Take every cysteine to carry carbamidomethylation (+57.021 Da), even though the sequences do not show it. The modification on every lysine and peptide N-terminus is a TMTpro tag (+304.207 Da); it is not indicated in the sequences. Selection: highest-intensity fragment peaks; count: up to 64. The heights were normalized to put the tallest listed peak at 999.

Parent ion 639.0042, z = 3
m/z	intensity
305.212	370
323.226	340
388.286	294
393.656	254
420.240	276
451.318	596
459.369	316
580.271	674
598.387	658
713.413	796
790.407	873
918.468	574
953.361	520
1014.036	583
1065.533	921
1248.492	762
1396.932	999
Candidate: DCPLQFHDFK 0.99
Modified residues: only the fixed ones
Calculated monoisotopic mass: 1913.9955 Da
Matched intensity: 59%
Bonds covered: 8 of 9
Species: Homo sapiens
Neutral mass: 1913.991 Da
Order taken from the database: P3-L4
Peak labels: 451.318 [y1], 598.387 [y2], 713.413 [y3], 420.240 [b1], 580.271 [b2], 790.407 [b4], 918.468 [b5], 1065.533 [b6], 305.212 [cleaved tag]

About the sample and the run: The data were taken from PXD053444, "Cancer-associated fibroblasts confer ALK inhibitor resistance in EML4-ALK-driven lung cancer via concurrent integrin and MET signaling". This sample is of Homo sapiens origin. The sample: run type: fraction series; extract: whole proteome (no phospho-enrichment); tmt channels: vehicle (DMSO) or ALK inhibitor (AL1), monoculture or coculture with fibroblasts, 4 replicates each; fraction: 15. The proteins underwent trypsin digestion. The experiment used Q Exactive as its mass spectrometer.